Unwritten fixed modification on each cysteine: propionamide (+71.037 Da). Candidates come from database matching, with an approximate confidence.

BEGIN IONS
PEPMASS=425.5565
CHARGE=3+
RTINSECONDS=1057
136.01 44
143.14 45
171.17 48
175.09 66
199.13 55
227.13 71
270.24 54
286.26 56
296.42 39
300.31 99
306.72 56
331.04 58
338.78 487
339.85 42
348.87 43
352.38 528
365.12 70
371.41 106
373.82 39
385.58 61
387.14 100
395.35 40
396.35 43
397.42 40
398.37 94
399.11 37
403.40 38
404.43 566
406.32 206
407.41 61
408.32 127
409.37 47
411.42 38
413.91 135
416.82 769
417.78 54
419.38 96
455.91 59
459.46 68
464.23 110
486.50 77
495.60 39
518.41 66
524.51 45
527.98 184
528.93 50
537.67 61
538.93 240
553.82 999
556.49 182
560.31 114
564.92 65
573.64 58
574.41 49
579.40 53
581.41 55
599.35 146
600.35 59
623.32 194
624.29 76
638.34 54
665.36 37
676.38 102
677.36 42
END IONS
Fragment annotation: {"365.12": "y3+ +AM[Oxidation]K", "464.23": "y4+ +V", "676.38": "y6+ +PD", "338.78": "y6++", "527.98": "y9++ +HKI", "352.38": "y9+++", "556.49": "y10++ +G", "599.35": "b5+", "300.31": "b5++", "406.32": "b7++ +PD", "600.35": "b5+ isotope", "677.36": "y6+ isotope"}
Peptide call: YGHKIPDVAM[Oxidation]K (99%)
Mods: oxidation on M10
Elemental formula: C57H91N15O16S
Theoretical neutral mass: 1273.6489 Da
Precursor error: -1.0 ppm
Intensity explained: 28%
Cleavages seen: 5 of 10
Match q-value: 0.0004

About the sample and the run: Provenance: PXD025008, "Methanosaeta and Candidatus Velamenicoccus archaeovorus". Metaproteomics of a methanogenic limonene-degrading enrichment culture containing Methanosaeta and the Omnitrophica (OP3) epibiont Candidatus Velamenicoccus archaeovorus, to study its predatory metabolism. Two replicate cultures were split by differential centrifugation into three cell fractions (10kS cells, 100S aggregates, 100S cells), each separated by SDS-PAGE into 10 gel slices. Digestion protease: trypsin. The fragmentation method was CID, and the measurements were made on LTQ Orbitrap Velos. Fragments were measured at unit resolution, so match them within 0.5 m/z.